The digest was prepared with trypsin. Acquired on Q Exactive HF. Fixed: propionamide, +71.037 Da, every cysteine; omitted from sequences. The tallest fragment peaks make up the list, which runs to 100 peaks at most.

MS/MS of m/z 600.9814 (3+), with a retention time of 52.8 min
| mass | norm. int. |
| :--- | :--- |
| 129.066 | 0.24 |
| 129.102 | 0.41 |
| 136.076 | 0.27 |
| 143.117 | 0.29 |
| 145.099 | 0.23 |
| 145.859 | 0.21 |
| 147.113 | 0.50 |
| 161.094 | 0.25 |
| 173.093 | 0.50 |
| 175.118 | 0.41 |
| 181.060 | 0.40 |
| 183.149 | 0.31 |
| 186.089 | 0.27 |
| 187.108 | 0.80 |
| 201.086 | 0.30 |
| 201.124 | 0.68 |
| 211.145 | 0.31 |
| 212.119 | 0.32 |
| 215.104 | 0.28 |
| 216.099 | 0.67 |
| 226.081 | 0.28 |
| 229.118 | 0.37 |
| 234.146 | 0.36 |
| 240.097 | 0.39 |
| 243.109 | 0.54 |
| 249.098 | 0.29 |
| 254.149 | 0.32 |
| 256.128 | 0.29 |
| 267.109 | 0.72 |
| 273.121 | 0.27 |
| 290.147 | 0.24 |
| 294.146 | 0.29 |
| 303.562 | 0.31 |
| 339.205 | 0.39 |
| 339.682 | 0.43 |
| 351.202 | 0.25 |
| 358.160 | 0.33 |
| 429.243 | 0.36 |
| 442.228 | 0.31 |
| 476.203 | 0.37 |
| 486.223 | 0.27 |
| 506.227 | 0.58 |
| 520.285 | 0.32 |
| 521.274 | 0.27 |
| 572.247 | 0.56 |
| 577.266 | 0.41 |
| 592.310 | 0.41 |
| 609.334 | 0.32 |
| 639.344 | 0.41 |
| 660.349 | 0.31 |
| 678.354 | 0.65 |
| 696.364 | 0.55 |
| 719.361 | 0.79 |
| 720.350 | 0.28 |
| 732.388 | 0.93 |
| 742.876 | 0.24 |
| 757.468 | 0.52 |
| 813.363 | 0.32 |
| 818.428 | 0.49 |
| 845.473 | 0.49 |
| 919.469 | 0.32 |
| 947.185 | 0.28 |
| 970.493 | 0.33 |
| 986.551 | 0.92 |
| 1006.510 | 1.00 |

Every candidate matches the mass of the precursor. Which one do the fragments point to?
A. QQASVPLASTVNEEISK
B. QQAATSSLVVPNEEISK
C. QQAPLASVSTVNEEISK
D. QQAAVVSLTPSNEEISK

C, namely QQAPLASVSTVNEEISK. Matched b and y ions: 6 for A, 3 for B, 8 for C and 3 for D.

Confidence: confident
Peak annotations: 129.10 -> y1-H2O; 147.11 -> y1; 234.15 -> y2; 240.10 -> b2-NH3; 486.22 -> int NEEI; 520.29 -> b5-H2O; 521.27 -> b5-NH3; 592.31 -> b6-NH3; 609.33 -> b6; 678.35 -> b7-H2O; 696.36 -> b7; 719.36 -> y6; 818.43 -> y7; 919.47 -> y8; 1006.51 -> y9